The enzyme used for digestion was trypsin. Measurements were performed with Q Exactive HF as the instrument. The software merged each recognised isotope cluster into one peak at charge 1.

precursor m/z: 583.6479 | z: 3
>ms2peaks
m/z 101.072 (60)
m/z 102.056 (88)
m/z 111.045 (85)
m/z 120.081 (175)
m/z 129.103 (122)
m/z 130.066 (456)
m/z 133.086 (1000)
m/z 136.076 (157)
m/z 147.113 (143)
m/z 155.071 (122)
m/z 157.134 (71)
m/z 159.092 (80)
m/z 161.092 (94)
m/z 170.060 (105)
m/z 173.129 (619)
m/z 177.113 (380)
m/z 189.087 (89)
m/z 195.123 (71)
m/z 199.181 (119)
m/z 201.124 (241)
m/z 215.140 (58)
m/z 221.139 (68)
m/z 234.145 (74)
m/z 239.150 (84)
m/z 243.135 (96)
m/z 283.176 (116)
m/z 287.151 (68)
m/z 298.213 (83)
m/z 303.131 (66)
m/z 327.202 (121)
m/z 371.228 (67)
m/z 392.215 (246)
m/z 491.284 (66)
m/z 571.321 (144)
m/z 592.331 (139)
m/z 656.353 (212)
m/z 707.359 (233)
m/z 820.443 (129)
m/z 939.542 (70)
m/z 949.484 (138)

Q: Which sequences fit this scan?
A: SLSSQLALELDTVGTSK
Confidence in the match: 0.99

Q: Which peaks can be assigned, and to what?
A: a2 173.129, y4 392.215, b2 201.124, y7 707.359, y1 147.113, y6 592.331, y9 949.484, y8 820.443, y1-H2O 129.103, imm E 102.056, LAL internal 298.213, y2 234.145, SSQ internal 303.131, y5 491.284, imm Q 101.072

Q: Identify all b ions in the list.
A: b2.

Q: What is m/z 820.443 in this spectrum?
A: mz=820.443; ion=y8; description=the last 8 residues (LDTVGTSK), charge 1+

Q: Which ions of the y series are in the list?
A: y1, y2, y4, y5, y6, y7, y8 and y9.